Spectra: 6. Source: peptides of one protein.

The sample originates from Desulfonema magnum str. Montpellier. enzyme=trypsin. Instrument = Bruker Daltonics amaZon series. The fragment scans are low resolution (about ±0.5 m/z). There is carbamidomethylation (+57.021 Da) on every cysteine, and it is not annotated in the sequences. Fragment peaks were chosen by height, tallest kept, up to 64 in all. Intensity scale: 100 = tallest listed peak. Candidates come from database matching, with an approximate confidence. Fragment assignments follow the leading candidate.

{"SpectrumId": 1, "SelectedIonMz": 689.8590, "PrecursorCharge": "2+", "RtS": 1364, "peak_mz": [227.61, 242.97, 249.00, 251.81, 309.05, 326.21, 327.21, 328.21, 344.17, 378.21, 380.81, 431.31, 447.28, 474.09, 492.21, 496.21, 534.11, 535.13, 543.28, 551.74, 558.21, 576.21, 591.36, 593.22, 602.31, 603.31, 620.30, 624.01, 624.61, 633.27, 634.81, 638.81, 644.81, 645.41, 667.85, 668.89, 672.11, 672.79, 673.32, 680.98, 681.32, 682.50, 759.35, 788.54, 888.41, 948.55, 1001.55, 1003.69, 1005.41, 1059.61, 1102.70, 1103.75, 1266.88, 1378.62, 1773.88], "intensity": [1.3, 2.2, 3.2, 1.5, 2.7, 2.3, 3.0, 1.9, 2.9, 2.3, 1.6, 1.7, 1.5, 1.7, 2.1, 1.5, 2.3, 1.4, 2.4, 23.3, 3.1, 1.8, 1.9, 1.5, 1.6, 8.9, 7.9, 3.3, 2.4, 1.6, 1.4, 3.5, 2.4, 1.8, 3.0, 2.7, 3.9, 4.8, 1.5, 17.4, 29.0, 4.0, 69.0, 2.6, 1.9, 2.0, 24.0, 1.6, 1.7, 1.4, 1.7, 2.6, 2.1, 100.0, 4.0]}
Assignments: 431.31 -> y4; 591.36 -> y5; 759.35 -> y7; 1001.55 -> y9; 551.74 -> y10^2; 378.21 -> b3; 492.21 -> b4; 620.30 -> b5; 788.54 -> b7; 948.55 -> b8; 603.31 -> b5-NH3; 249.00 -> a2; 680.98 -> prec-H2O^2
Candidate: IYTNKPACGAQR
How sure: 99%
Also possible: none

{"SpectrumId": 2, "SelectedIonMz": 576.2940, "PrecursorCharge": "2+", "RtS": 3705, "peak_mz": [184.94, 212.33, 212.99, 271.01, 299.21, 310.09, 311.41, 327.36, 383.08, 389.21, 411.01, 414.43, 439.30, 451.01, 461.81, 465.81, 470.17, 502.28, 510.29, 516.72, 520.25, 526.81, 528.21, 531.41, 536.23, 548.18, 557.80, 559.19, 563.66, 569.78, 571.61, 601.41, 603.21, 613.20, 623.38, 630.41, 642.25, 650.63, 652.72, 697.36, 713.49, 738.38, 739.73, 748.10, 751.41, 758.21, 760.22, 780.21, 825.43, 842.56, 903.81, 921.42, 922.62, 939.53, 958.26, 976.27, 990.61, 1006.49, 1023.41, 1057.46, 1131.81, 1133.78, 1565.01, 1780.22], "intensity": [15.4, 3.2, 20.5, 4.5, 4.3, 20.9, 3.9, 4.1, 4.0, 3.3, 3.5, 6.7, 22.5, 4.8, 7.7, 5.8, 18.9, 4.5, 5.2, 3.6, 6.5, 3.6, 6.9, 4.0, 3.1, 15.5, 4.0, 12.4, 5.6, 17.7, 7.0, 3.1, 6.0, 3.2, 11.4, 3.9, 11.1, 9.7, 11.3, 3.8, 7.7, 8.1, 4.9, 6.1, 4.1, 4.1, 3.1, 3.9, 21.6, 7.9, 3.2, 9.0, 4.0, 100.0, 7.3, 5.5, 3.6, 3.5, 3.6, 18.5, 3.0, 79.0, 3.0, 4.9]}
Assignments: 439.30 -> y3; 510.29 -> y4; 623.38 -> y5; 738.38 -> y6; 825.43 -> y7; 939.53 -> y8; 470.17 -> y8^2; 526.81 -> y9^2; 212.99 -> b2; 327.36 -> b3; 414.43 -> b4; 642.25 -> b6; 713.49 -> b7; 842.56 -> b8; 921.42 -> y8-H2O; 184.94 -> a2; 299.21 -> a3; 310.09 -> y2 or b3-NH3
Candidate: VINSDLAEYK
How sure: 99%
Also possible: none

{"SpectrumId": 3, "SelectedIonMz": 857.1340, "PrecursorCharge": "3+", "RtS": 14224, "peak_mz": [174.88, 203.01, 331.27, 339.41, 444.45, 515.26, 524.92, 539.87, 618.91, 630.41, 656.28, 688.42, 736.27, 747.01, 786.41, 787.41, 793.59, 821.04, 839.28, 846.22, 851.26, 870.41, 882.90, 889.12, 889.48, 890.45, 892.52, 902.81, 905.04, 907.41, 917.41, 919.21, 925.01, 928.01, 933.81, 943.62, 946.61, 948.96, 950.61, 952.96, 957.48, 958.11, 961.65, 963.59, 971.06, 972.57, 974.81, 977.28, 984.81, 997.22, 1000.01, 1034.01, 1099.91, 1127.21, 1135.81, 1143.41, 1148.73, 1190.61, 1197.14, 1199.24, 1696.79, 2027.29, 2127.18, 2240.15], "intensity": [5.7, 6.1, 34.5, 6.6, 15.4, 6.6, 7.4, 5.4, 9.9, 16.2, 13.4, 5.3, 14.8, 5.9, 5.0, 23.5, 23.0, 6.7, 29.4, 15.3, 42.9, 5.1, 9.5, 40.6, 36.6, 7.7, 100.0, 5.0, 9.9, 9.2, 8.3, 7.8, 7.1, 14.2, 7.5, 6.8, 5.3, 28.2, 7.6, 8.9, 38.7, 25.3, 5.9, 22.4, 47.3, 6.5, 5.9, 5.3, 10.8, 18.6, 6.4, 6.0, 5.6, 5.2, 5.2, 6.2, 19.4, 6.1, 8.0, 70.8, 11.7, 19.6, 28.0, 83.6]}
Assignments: 331.27 -> y3; 444.45 -> y4; 630.41 -> y6; 892.52 -> y8; 963.59 -> y9; 1190.61 -> y11; 736.27 -> y14^2; 2027.29 -> y19; 656.28 -> b7; 787.41 -> b8; 747.01 -> b15^2; 839.28 -> b17^2; 889.12 -> b18^2; 1148.73 -> b23^2; 946.61 -> y9-NH3; 961.65 -> b19-H2O^2; 948.96 -> y18-H2O^2 or y18-NH3^2; 957.48 -> y18^2 or a10; 851.26 -> prec-H2O^3
Candidate: EVGEGAIMPTIPAILNAVYDAIGVR
How sure: 99%
Also possible: none

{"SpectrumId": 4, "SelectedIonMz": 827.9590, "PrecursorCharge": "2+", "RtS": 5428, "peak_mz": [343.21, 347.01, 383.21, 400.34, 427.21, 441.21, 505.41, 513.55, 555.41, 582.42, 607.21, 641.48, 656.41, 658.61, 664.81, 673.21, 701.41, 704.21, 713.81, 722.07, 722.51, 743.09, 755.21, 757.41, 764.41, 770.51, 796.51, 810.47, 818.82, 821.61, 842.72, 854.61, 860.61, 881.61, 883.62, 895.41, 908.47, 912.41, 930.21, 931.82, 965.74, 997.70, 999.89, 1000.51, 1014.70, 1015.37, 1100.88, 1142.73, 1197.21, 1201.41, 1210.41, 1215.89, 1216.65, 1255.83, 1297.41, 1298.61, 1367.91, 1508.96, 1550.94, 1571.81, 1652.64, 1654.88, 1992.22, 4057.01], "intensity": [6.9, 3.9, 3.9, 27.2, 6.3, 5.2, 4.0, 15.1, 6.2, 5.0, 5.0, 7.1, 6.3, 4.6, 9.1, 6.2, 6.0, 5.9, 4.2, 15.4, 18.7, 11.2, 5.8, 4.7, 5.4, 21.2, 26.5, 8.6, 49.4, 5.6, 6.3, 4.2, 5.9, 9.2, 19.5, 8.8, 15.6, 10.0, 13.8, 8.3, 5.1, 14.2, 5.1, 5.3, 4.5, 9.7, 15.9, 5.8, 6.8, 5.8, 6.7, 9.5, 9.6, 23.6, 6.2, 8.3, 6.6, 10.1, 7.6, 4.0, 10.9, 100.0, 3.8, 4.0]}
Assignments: 400.34 -> y4; 513.55 -> y5; 641.48 -> y6; 770.51 -> y7; 912.41 -> y9; 999.89 -> y10; 1100.88 -> y11; 1215.89 -> y12; 664.81 -> y13^2; 722.07 -> y14^2; 555.41 -> b5; 656.41 -> b6; 1014.70 -> b10; 1142.73 -> b11; 1255.83 -> b12; 1508.96 -> b15; 755.21 -> b15^2; 383.21 -> y4-NH3; 796.51 -> b8-H2O; 997.70 -> b10-NH3; 818.82 -> prec-H2O^2
Candidate: IVNIDTSAAEKLPGVK
How sure: 99%
Also possible: none

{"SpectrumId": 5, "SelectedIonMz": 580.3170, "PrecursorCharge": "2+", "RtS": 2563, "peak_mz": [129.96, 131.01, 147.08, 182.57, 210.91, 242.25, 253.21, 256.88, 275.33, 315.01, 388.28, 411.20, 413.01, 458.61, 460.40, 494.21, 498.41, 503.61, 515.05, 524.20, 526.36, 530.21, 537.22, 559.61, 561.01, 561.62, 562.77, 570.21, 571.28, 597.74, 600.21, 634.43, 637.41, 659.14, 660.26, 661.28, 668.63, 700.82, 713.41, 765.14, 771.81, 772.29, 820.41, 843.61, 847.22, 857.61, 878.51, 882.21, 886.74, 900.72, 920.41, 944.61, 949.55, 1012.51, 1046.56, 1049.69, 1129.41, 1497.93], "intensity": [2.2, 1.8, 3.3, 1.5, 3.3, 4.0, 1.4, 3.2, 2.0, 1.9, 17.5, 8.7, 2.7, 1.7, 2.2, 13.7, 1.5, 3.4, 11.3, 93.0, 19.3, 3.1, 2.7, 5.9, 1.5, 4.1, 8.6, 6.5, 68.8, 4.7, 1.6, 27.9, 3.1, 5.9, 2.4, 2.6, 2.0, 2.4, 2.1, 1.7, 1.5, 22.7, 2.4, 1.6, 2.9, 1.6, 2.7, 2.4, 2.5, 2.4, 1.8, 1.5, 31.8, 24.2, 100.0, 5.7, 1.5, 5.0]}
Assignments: 147.08 -> y1; 275.33 -> y2; 388.28 -> y3; 634.43 -> y5; 878.51 -> y7; 949.55 -> y8; 1046.56 -> y9; 524.20 -> y9^2; 411.20 -> b4; 526.36 -> b5; 772.29 -> b7; 129.96 -> y1-NH3; 515.05 -> y9-H2O^2; 571.28 -> prec-H2O^2
Candidate: IPAEDMDIKK
How sure: 99%
Also possible: none

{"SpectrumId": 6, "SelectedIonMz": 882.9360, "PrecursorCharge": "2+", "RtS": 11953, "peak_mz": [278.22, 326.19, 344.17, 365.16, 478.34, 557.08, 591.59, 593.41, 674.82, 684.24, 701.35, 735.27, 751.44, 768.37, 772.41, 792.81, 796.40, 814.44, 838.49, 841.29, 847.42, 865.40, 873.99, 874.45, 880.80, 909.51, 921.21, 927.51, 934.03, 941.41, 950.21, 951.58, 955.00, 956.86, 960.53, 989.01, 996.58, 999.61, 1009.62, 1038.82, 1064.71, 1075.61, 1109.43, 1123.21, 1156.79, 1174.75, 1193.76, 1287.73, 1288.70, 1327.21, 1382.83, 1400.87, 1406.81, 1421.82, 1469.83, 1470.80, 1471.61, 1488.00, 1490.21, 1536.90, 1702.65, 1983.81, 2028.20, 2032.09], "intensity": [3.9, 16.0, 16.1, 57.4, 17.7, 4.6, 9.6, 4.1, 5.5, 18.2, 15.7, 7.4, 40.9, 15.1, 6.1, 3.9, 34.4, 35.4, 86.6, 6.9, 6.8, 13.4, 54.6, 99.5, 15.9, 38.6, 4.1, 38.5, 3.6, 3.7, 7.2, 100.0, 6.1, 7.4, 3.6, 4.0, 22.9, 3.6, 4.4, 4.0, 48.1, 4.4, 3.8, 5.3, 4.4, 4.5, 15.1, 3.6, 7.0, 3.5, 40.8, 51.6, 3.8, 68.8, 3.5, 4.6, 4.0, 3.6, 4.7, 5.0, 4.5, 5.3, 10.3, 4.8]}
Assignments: 278.22 -> y2; 365.16 -> y3; 478.34 -> y4; 591.59 -> y5; 751.44 -> y6; 838.49 -> y7; 951.58 -> y8; 1064.71 -> y9; 1193.76 -> y10; 1421.82 -> y12; 768.37 -> y13^2; 847.42 -> y15^2; 344.17 -> b4; 701.35 -> b7; 814.44 -> b8; 927.51 -> b9; 1174.75 -> b11; 1287.73 -> b12; 1400.87 -> b13; 326.19 -> b4-H2O; 684.24 -> b7-NH3; 796.40 -> b8-H2O; 909.51 -> b9-H2O; 996.58 -> b10-H2O; 1382.83 -> b13-H2O; 1469.83 -> b14-H2O; 1470.80 -> b14-NH3; 873.99 -> prec-H2O^2; 1471.61 -> b14-NH3 isotope
Candidate: AGTNPMEIISCLLSMK
How sure: 99%
Also possible: none

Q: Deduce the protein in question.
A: 4-hydroxybenzoyl-CoA reductase, alpha subunit (hcrA, A0A975BW57).

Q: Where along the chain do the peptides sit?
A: IVNIDTSAAEKLPGVK (50-65), AGTNPMEIISCLLSMK (245-260), IYTNKPACGAQR (343-354), IPAEDMDIKK (549-558), VINSDLAEYK (702-711), EVGEGAIMPTIPAILNAVYDAIGVR (739-763).

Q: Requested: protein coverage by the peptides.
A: Coverage: 89 of 786 residues, 11%.